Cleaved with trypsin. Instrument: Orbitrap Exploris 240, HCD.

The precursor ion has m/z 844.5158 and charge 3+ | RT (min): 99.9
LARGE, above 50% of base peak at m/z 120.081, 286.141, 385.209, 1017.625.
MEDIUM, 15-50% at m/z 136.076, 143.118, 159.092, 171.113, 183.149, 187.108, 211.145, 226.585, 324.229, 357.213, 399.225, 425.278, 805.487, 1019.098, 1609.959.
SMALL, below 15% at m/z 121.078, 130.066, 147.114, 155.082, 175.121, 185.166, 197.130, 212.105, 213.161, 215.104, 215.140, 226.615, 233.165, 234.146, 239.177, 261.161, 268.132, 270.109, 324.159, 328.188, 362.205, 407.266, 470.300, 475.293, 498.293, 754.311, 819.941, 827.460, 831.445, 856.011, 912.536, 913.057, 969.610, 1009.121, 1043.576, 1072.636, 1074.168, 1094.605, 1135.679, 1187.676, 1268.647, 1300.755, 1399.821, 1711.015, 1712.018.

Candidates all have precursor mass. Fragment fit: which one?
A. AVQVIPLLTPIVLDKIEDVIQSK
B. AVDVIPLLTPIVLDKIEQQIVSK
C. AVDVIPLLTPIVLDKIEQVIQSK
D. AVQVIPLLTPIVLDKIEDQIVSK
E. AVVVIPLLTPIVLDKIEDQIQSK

The answer is C. How many b and y ions does each candidate match? 5 for A, 18 for B, 20 for C, 3 for D and 5 for E.

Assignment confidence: very strong
Peak identities: y1 147.114; y2 234.146; y3 362.205; y4 475.293; y7 831.445; y9 1072.636; y10 1187.676; y11 1300.755; y12 1399.821; y14 1609.959; y14++ 805.487; y15 1711.015; y15++ 856.011; y16++ 912.536; y18++ 1017.625; y19++ 1074.168; b2 171.113; b3 286.141; b4 385.209; b5 498.293; b3-H2O 268.132; a2 143.118; a4 357.213; a5 470.300; IP-CO internal 183.149; VI-CO internal 185.166; VD-CO internal 187.108; LT-H2O internal 197.130; IP internal 211.145; VI internal 213.161; VD internal 215.104; LT internal 215.140; IPL internal 324.229; DVI internal 328.188; PLLT internal 425.278; y15 isotope 1712.018